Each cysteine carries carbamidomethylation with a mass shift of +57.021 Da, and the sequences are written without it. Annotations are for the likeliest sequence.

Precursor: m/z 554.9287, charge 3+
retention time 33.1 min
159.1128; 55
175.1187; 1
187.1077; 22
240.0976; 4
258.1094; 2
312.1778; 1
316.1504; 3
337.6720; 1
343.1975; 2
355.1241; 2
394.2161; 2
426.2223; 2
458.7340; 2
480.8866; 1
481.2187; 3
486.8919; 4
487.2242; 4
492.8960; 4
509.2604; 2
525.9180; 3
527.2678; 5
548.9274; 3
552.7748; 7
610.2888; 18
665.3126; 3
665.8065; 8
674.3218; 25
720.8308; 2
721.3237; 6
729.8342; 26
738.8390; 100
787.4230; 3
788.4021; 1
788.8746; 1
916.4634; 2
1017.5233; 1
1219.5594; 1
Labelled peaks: 175.1187 = y(1) +R | 312.1778 = y(2) +H | 426.2223 = y(3) +N | 527.2678 = y(4) +T | 337.6720 = y(5)++ +F | 787.4230 = y(6) +L | 394.2161 = y(6)++ | 916.4634 = y(7) +E | 458.7340 = y(7)++ | 509.2604 = y(8)++ +T | 552.7748 = y(9)++ +S | 1219.5594 = y(10) +D | 610.2888 = y(10)++ | 674.3218 = y(11)++ +Q | 738.8390 = y(12)++ +E | 492.8960 = y(12)+++ | 525.9180 = y(13)+++ +V | 187.1077 = b(2) +SV | 316.1504 = b(3) +E | 665.3126 = y(11)-H2O++ | 665.8065 = y(11)-NH3++ | 729.8342 = y(12)-H2O++ | 159.1128 = a(2) | 548.9274 = prec-H2O+++ | 240.0976 = internal EQ-H2O | 258.1094 = internal EQ
Best match: SVEQDSTELFTNHR
Match confidence: 99%
Chemical formula: C69H107N21O27; Theoretical neutral mass: 1661.7645 Da; Mass error: -0.2 ppm; Matched intensity: 92%; Measured neutral mass: 1661.764 Da

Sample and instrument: Experimental condition: run type: standard. Fragmentation was done with HCD. The peptides are synthetic standards.